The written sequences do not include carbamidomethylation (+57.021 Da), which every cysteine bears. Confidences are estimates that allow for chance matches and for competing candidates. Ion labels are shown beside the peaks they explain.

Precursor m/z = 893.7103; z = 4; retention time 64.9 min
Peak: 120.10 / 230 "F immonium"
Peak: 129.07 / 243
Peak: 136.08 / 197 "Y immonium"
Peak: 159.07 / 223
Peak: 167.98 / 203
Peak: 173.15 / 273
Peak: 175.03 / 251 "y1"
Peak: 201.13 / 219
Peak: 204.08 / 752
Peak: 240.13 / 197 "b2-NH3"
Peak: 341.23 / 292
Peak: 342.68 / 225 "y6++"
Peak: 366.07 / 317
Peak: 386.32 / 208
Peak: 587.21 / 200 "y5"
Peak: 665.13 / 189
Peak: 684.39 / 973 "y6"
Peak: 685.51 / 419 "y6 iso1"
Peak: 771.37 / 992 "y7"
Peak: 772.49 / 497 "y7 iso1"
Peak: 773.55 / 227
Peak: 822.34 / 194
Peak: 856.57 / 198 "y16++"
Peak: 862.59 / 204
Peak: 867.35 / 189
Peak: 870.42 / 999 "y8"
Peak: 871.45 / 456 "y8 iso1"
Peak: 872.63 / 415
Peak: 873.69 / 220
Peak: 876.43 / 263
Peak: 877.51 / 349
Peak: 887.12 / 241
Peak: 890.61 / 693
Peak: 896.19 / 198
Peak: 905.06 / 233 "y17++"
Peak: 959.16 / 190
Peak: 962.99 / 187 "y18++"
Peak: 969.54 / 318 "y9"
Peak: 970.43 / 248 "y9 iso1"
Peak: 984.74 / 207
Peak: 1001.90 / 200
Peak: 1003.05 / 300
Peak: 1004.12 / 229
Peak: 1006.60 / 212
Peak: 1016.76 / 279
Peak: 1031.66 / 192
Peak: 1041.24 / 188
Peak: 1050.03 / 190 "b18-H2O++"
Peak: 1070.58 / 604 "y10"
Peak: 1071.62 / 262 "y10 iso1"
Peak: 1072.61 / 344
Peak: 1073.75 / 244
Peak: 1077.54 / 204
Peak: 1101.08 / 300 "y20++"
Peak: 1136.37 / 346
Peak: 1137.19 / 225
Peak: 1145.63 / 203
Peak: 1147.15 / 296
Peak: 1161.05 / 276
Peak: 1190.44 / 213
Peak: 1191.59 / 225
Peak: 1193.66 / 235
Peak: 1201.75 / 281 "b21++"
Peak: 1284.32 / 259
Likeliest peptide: QQTPDKPSPNMFYIDPEKGDIVTVVSPALLDR isolated at M+1
Est. probability: 75%
Also possible: Q[+0.9840]QTPDKPSPNMFYIDPEKGDIVTVVSPALLDR, 5%
Neutral mass: 3570.812 Da (M+1 peak)

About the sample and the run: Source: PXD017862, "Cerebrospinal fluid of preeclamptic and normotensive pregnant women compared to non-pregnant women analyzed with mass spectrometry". The material is from Homo sapiens. Conditions of this sample: material: cerebrospinal fluid. The peptides result from digestion with trypsin. Peptides were fragmented with HCD and the spectra were recorded on Orbitrap Fusion Lumos. The fragment scans are low resolution (about ±0.5 m/z).